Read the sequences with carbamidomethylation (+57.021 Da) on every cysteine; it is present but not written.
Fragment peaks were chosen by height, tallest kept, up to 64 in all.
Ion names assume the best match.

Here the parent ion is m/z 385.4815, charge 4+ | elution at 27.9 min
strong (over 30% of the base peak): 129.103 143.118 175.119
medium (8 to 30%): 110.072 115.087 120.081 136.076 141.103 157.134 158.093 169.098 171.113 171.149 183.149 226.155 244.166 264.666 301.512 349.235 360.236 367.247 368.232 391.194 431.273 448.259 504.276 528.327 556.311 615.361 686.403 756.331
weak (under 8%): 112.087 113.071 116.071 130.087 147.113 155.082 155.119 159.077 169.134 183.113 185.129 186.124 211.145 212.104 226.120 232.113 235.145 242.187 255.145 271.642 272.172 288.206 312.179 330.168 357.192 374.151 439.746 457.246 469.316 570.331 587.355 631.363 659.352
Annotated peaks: y1+ +R (175.119) | y3+ +GK (360.236) | y4+ +A (431.273) | y5+ +P (528.327) | y5++ (264.666) | y6+ +S (615.361) | y7+ +A (686.403) | b2+ +AV (171.113) | y1-NH3+ (158.093) | a2+ (143.118) | int PAG (226.120) | R-NH3 immonium (112.087)
Likeliest peptide: AVLKADAALASPAGKR [90%]
PTMs: none
Monoisotopic mass: 1537.8940 Da
Intensity explained: 36%
Bonds covered: 7 of 15
Observed mass: 1537.897 Da

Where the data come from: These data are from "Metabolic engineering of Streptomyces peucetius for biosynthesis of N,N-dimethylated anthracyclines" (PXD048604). The biological source of the sample is Streptomyces peucetius subsp. caesius. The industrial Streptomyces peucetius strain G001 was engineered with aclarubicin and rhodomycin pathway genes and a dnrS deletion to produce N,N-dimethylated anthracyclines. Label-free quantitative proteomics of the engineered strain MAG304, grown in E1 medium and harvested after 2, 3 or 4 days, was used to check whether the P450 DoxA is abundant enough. The enzyme used for digestion was trypsin. Measured on Q Exactive HF (HCD).